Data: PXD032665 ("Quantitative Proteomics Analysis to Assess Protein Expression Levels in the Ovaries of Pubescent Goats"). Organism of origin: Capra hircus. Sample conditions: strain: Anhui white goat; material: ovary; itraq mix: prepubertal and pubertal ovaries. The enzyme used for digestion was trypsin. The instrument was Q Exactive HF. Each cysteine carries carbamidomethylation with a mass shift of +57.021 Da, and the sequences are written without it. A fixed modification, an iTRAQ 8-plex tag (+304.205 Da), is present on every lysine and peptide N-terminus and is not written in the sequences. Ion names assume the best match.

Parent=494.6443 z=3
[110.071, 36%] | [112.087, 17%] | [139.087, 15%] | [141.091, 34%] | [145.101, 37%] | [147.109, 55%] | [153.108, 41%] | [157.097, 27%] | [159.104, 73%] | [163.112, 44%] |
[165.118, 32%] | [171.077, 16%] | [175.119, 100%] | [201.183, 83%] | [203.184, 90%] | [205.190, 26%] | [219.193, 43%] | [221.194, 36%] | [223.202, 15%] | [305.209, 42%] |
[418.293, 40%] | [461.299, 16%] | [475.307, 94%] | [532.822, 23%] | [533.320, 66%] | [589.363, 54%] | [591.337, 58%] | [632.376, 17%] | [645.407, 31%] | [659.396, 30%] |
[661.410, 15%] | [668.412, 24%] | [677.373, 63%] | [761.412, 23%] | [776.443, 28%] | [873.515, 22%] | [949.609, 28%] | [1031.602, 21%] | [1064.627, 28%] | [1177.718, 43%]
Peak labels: immonium R-NH3 = 112.09 | y1 = 175.12 | tag ion = 305.21 | b1 = 418.29 | y6++ = 475.31 | y7++ = 532.82 | b2 = 533.32 | b7-H2O++ = 645.41 | b4 = 677.37 | b5 = 776.44 | y6 = 949.61 | y7 = 1064.63
Proposed peptide: LDSGVVKR
Reliability: 99%
Could also be: -
Chemical formula: C51[13C]14H116N18[15N]2O18
Measured neutral mass: 1480.911 Da